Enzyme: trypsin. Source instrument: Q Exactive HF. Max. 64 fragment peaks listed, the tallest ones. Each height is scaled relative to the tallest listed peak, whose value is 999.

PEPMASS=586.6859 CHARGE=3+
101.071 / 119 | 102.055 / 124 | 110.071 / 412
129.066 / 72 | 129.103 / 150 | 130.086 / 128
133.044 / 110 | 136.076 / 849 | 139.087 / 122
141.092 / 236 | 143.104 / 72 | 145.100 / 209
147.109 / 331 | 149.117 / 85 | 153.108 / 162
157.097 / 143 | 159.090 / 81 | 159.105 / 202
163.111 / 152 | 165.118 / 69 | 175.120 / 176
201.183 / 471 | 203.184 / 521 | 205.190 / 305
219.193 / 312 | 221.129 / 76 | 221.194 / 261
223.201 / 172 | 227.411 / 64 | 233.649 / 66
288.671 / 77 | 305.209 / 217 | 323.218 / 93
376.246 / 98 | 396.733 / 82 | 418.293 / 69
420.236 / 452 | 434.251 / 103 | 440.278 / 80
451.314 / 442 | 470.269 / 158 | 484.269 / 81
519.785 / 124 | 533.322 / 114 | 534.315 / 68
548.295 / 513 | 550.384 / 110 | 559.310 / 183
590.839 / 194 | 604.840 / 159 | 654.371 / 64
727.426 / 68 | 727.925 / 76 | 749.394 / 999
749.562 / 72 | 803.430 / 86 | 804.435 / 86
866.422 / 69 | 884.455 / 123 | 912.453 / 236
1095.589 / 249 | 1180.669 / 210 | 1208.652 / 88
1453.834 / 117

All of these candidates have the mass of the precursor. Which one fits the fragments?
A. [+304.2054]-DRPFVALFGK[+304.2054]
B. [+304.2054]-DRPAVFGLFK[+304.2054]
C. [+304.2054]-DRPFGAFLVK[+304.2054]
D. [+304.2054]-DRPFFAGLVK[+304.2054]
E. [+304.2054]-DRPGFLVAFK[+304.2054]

Candidate D: [+304.2054]-DRPFFAGLVK[+304.2054].

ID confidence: 99%
Identified fragments: b2++ at 288.671, intact tag at 305.209, b1 at 420.236, y1 at 451.314, b5++ at 484.269, b6++ at 519.785, b7++ at 548.295, y2 at 550.384, b2-NH3 at 559.310, b8++ at 604.840, b9++ at 654.371, b4-NH3 at 803.430, b4-NH3 iso1 at 804.435, b7 at 1095.589, a8 at 1180.669, b8 at 1208.652